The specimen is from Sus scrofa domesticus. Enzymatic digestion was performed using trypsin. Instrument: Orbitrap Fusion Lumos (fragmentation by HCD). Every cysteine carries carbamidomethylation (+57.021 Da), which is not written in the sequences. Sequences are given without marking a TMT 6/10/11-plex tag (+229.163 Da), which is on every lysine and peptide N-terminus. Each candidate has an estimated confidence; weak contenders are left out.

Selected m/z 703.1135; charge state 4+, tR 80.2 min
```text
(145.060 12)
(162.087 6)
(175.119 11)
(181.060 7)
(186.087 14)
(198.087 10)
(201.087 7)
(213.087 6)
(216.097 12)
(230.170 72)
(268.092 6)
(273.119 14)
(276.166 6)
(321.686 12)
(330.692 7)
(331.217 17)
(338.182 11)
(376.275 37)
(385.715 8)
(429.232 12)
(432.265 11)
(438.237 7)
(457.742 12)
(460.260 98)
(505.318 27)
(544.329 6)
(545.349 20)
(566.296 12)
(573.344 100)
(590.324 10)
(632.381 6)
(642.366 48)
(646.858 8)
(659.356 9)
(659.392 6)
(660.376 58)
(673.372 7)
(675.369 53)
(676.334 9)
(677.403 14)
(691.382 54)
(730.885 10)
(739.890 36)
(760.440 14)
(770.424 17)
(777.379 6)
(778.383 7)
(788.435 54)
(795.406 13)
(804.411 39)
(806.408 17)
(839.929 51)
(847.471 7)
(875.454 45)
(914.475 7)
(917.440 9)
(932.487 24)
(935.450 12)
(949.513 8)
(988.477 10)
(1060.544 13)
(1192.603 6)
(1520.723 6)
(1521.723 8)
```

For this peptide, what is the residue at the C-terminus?
Lysine [K].

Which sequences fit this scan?
TEISQSGQAAEEGKEDGEEK
Confidence in the match: 0.99

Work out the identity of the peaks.
internal SG: 145.060
internal GQ: 186.087
internal SQ-H2O: 198.087
internal AE: 201.087
internal SQ: 216.097
intact tag: 230.170
internal QSG: 273.119
b1: 331.217
y1: 376.275
a2: 432.265
b2: 460.260
y2: 505.318
internal EGK: 544.329
a3: 545.349
b3: 573.344
a4: 632.381
b4-H2O: 642.366
y7^2: 646.858
internal GKED: 659.356
b4: 660.376
y4-H2O: 673.372
y8^2: 675.369
y4: 691.382
y9-H2O^2: 730.885
y9^2: 739.890
a5: 760.440
b5-H2O: 770.424
b5: 788.435
y10-H2O^2: 795.406
y10^2: 804.411
y5: 806.408
y11^2: 839.929
b7-H2O: 914.475
y6-H2O: 917.440
b7: 932.487
y6: 935.450
b8: 1060.544

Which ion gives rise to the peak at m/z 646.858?
m/z 646.858 is y7^2: the last 7 residues (KEDGEEK), charge 2+.

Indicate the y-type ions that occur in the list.
y1, y2, y4, y5, y6, y7, y8, y9, y10 and y11.

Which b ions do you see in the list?
b1, b2, b3, b4, b5, b7 and b8.

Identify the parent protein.
A kinase-anchoring proteins AKAP-5 and AKAP-12 calmodulin (CaM)-binding domain-containing protein (A0A4X1VRB0), residues 238 to 257; number of other genes with the same peptide: 3.